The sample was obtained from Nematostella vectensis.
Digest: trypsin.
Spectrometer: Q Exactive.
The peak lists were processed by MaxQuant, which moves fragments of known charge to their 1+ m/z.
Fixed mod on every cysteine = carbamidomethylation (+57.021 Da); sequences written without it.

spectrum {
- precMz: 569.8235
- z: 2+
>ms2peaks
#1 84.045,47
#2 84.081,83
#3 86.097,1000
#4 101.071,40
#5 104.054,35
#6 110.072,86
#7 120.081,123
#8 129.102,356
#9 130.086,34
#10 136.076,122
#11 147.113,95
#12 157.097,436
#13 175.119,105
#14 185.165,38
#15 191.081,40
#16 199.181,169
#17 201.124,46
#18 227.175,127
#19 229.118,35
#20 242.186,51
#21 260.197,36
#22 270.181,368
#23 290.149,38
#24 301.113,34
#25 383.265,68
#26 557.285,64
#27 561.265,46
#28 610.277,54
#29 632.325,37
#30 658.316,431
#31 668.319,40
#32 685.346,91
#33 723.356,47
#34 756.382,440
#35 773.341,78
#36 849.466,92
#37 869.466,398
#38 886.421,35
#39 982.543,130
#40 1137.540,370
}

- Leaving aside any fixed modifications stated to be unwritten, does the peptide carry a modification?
  Yes, the peptide bears carbamylation on the N-terminus.

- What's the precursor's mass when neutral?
  From (m/z − 1.00728) × 2 we get 1137.632 Da.

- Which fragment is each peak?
    84.045 imm. Q-NH3
  84.081 imm. K-NH3
  86.097 imm. L/I
  101.071 imm. Q
  110.072 imm. H
  129.102 a1
  130.086 y1-NH3
  147.113 y1
  157.097 b1
  199.181 int. LL-CO
  227.175 int. LL
  242.186 a2
  260.197 y2
  270.181 b2
  383.265 b3
  557.285 y4
  668.319 y5-NH3
  685.346 y5
  756.382 y6
  869.466 y7
  982.543 y8

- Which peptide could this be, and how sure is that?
  (carb)-LLLAQCHLK
ID confidence: fairly confident

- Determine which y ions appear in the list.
  y1, y2, y4, y5, y6, y7 and y8.

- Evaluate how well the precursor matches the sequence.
  Computed m/z 569.8237, giving -0.4 ppm error.

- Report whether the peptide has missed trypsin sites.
  No missed sites.

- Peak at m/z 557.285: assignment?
  m/z 557.285, ion y4, the last 4 residues (CHLK), charge 1+.